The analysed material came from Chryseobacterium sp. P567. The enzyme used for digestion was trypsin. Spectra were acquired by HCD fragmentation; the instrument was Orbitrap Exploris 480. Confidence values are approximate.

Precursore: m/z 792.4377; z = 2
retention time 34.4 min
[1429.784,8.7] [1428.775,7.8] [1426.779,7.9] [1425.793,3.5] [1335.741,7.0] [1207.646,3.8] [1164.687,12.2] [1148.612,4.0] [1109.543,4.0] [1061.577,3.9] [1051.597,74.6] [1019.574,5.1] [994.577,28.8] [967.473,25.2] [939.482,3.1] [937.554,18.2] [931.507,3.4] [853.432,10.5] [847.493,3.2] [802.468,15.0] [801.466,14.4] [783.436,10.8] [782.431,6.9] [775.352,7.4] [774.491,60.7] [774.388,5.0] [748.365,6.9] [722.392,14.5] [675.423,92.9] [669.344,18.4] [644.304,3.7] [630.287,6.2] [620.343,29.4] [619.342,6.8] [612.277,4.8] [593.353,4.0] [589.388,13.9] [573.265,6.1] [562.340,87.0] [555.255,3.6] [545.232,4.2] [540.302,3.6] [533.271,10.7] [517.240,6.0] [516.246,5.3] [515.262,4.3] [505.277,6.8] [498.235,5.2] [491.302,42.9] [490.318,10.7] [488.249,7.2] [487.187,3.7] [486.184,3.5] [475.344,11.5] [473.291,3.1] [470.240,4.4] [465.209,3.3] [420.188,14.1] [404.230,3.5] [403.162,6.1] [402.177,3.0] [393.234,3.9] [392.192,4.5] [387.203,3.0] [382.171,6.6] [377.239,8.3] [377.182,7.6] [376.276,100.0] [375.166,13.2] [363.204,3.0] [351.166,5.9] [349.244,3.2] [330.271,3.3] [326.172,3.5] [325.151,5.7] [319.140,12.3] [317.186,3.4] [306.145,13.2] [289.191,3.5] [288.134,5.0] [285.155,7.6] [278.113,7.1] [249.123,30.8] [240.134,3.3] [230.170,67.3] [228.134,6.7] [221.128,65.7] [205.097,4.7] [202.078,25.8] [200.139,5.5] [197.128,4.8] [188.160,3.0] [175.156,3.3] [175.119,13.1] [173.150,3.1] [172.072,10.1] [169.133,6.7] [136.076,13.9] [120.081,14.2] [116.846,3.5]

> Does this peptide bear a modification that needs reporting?
Yes, it carries a TMT 6/10/11-plex tag on K13.

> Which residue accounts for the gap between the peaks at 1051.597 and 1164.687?
Spacing 113.090 -> leucine or isoleucine (L/I), residue mass 113.084.

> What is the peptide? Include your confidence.
TFGNLGGYVIADK(+229.16), almost certain

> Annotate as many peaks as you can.
120.081 Imm-F; 136.076 Imm-Y; 172.072 int GN; 200.139 int NL-CO; 205.097 int FG; 221.128 a2; 228.134 int NL; 230.170 cleaved tag; 249.123 b2; 278.113 int GGY; 285.155 int GNL; 288.134 b3-H2O; 306.145 b3; 319.140 int FGN; 376.276 y1; 377.182 int GGYV; 392.192 a4; 402.177 b4-H2O; 403.162 b4-NH3; 420.188 b4; 473.291 y2-H2O; 491.302 y2; 505.277 a5; 515.262 b5-H2O; 516.246 b5-NH3; 533.271 b5; 562.340 y3; 573.265 b6-NH3; 630.287 b7-NH3; 675.423 y4; 774.491 y5; 783.436 p-H2O 2+; 937.554 y6; 994.577 y7; 1051.597 y8; 1164.687 y9; 1335.741 y11

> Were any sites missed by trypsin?
No missed sites.

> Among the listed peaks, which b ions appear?
b2, b3, b4 and b5.

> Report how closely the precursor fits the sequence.
The calculated value is m/z 792.4352, and the resulting error is +3.2 ppm.